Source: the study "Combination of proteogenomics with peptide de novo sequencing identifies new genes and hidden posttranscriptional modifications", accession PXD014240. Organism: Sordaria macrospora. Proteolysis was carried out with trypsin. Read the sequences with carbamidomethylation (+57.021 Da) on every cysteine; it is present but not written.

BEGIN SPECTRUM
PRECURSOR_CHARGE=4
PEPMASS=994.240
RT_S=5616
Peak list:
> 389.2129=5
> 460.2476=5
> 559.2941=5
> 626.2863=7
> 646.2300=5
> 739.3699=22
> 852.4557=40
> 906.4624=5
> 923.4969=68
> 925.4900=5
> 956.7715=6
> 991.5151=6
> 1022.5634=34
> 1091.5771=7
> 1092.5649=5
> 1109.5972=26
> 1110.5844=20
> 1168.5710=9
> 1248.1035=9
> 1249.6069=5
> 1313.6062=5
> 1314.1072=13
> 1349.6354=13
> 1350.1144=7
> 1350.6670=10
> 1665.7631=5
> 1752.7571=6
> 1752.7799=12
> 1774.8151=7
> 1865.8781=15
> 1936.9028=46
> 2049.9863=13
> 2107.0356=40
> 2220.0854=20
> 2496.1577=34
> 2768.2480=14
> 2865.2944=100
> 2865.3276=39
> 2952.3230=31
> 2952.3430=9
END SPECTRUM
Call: QRDPELLAVSPAAMCDLGLALSEADTEEFREVAAGNK
Conf.: 98%
Close rivals: none
Mods: only the fixed ones; Chemical formula: C168H273N47O60S2; Share of listed intensity explained: 67%; Bond coverage: 21 of 36; Taxon: Sordaria macrospora; Measured neutral mass: 3972.931 Da; Residues the ladder does not order: Q1-E5, C15-D16, E23-D25, F29-V32, A34-K37
Peak annotations:
| m/z | ion |
|---|---|
| 389.21 | y4+ |
| 460.25 | y5+ |
| 626.29 | b5+ |
| 646.23 | int(PAAMCD) |
| 739.37 | b6+ |
| 852.46 | b7+ |
| 906.46 | b8-NH3+ |
| 923.50 | b8+ |
| 991.52 | y9+ |
| 1022.56 | b9+ |
| 1091.58 | b10-H2O+ |
| 1092.56 | b10-NH3+ |
| 1109.60 | b10+ |
| 1248.10 | y23++ |
| 1249.61 | y11+ |
| 1313.61 | y24++ |
| 1314.11 | y24++ 13C |
| 1350.67 | y12+ |
| 1665.76 | y15+ |
| 1752.78 | y16+ |
| 1865.88 | y17+ |
| 1936.90 | y18+ |
| 2049.99 | y19+ |
| 2107.04 | y20+ |
| 2220.09 | y21+ |
| 2768.25 | y26+ |
| 2865.33 | y27+ |
| 2952.34 | y28+ |